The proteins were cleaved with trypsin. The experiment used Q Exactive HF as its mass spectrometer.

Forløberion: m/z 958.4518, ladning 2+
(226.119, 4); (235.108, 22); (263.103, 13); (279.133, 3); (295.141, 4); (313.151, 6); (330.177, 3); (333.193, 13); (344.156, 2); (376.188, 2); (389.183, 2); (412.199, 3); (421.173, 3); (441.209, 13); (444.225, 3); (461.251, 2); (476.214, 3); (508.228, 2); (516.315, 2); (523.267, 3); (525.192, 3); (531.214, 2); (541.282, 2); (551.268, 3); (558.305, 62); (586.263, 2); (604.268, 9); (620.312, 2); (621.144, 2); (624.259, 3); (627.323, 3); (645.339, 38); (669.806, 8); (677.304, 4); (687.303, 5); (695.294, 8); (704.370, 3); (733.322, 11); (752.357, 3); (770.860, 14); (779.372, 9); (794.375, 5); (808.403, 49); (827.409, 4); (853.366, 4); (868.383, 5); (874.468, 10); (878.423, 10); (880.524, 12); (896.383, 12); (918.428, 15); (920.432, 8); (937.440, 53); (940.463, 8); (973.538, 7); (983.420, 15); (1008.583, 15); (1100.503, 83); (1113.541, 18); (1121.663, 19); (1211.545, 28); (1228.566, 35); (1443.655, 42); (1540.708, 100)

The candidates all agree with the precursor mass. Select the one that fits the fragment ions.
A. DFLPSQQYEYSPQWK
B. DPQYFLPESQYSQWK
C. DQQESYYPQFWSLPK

A, DFLPSQQYEYSPQWK.

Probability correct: 99%
Annotation: {"int PQ": 226.119, "a2": 235.108, "b2": 263.103, "int PSQ-H2O": 295.141, "int PSQ": 313.151, "y2": 333.193, "int SQQ": 344.156, "b3": 376.188, "int PQW": 412.199, "int QYE": 421.173, "int PSQQ": 441.209, "y3-NH3": 444.225, "y3": 461.251, "int YSPQ": 476.214, "y4-NH3": 541.282, "y4": 558.305, "y5-H2O": 627.323, "y5": 645.339, "y10-H2O++": 669.806, "int PSQQYE": 733.322, "y12++": 770.860, "y6": 808.403, "y13++": 827.409, "y7": 937.440, "y8": 1100.503, "y9-NH3": 1211.545, "y9": 1228.566, "y11": 1443.655, "y12": 1540.708}